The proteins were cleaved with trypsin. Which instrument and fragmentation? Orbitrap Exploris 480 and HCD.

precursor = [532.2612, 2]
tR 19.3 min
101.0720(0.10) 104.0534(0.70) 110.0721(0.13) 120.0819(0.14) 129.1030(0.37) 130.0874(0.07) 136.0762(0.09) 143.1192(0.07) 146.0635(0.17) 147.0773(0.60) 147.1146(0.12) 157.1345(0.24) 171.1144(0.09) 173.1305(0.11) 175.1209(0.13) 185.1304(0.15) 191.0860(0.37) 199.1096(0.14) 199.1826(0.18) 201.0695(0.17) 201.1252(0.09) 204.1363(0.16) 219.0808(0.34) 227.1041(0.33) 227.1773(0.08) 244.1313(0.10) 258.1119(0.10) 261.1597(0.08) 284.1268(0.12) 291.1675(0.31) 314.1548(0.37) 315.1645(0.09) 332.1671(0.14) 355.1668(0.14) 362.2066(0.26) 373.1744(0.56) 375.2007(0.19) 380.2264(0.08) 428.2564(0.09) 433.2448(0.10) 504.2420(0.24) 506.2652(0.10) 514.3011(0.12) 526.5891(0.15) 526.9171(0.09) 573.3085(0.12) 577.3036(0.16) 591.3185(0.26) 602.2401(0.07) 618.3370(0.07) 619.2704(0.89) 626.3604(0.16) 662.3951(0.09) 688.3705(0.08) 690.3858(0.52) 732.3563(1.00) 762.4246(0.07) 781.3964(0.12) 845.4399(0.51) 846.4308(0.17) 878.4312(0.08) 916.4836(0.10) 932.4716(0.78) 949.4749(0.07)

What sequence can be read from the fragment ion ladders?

Given a precursor m/z of 532.2612 and a charge of 2+, the neutral mass equals 1062.508 Da.

y ions, from the C-terminus, starting at water plus a proton (19.018):
y1 147.1146: +128.0968 = K
y2 204.1363: +57.0217 = G
y3 261.1597: +57.0234 = G
y4 375.2007: +114.0410 = N
y5 504.2420: +129.0413 = E
y6 619.2704: +115.0284 = D
y7 732.3563: +113.0859 = L/I
y8 845.4399: +113.0836 = L/I
y9 932.4716: +87.0317 = S
Final y -> MH+: 131.04 = M

Beginning at a proton (1.007), read the b ions from the N-terminus:
b2 219.0808: +218.0735 = a gap, perhaps A + M(+15.99), or M + S
b3 332.1671: +113.0863 = L/I

The peptide assignment is MSLIDENGGK, for which the calculated mass is 1062.502 Da. These steps cannot tell L from I.

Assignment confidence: confident, 99%
Assignments:
104.05 Imm-M
129.10 y1-H2O
130.09 y1-NH3
147.11 y1
173.13 SL-CO internal
191.09 a2
199.18 LI-CO internal
201.07 b2-H2O
201.13 SL internal
204.14 y2
219.08 b2
227.18 LI internal
244.13 y3-NH3
261.16 y3
314.15 b3-H2O
332.17 b3
375.20 y4
504.24 y5
602.24 y6-NH3
619.27 y6
732.36 y7
845.44 y8
932.47 y9
Apparently also in the isolation window: LADKYVPEGA [z=2] - y2 147.08, b2 185.13, y4 373.17, b5 591.32, b6 690.39, y8 878.43, b8 916.48